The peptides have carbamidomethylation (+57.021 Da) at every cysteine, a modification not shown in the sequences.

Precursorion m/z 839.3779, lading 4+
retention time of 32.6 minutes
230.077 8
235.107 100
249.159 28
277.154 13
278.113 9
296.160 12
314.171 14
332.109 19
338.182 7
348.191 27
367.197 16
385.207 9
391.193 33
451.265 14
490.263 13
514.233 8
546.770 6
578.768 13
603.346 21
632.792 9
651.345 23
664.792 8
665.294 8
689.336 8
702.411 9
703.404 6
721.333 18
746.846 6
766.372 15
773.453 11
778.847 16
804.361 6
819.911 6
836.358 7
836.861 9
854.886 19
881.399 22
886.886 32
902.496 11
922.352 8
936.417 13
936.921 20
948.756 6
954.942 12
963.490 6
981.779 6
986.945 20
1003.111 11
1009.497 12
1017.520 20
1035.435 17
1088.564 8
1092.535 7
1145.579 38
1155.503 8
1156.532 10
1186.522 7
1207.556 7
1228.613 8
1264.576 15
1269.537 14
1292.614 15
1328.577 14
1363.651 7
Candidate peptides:
#1 AYIYNDDKGDNITVTDDLGDM(ox)KDDAELYR, 99%
Mods: oxidation on M21; Formula: C142H216N36O56S; Calculated monoisotopic mass: 3353.4882 Da; Precursor error: -1.7 ppm; Share of listed intensity explained: 67%; Cleavages seen: 20 of 28; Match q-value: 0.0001
Fragment annotation:
230.077 8 <int ND>
235.107 100 <b2>
249.159 28 <int YI-CO>
277.154 13 <int YI>
278.113 9 <int YN>
296.160 12 <unknown>
314.171 14 <unknown>
332.109 19 <int TDD>
338.182 7 <y2>
348.191 27 <b3>
367.197 16 <unknown>
385.207 9 <unknown>
391.193 33 <unknown>
451.265 14 <y3>
490.263 13 <unknown>
514.233 8 <unknown>
546.770 6 <y9-CH4SO^2>
578.768 13 <y9^2>
603.346 21 <unknown>
632.792 9 <y11-CH4SO^2>
651.345 23 <y5>
664.792 8 <y11^2>
665.294 8 <y11^2 M+1>
689.336 8 <y12-CH4SO^2>
702.411 9 <unknown>
703.404 6 <unknown>
721.333 18 <y12^2>
746.846 6 <y13-CH4SO^2>
766.372 15 <y6>
773.453 11 <unknown>
778.847 16 <y13^2>
804.361 6 <y14-CH4SO^2>
819.911 6 <unknown>
836.358 7 <y14^2>
836.861 9 <y14^2 M+1>
854.886 19 <y15-CH4SO^2>
881.399 22 <y7>
886.886 32 <y15^2>
902.496 11 <unknown>
922.352 8 <unknown>
936.417 13 <y16^2>
936.921 20 <y16^2 M+1>
948.756 6 <y25^3>
954.942 12 <y17-CH4SO^2>
963.490 6 <unknown>
981.779 6 <unknown>
986.945 20 <y17^2>
1003.111 11 <y26^3>
1009.497 12 <y8>
1017.520 20 <unknown>
1035.435 17 <unknown>
1088.564 8 <unknown>
1092.535 7 <y9-CH4SO>
1145.579 38 <unknown>
1155.503 8 <b10>
1156.532 10 <y9>
1186.522 7 <y21^2>
1207.556 7 <y10-CH4SO>
1228.613 8 <unknown>
1264.576 15 <y11-CH4SO>
1269.537 14 <b11>
1292.614 15 <unknown>
1328.577 14 <y11>
1363.651 7 <unknown>
Further peaks fit a co-eluting peptide: EALAM(ox)GADEAVLVTDR/2 at m/z 838.91, with b3 314.171, b4 385.207, y3 391.193, y4 490.263, y5 603.346, y6 702.411, y7 773.453, y8 902.496, y9 1017.520, y10 1088.564, y11 1145.579, y12 1292.614, y13 1363.651

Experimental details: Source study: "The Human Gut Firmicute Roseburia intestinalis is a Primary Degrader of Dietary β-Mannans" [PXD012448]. Material from Roseburia intestinalis L1-82 was analysed. Conditions of this sample: strain: L1-82; genome: PRJNA30005; medium: YCFA with 0.5% glucose; time: mid-exponential phase. Cleavage enzyme: trypsin. MS2 spectra: HCD, acquired on Q Exactive.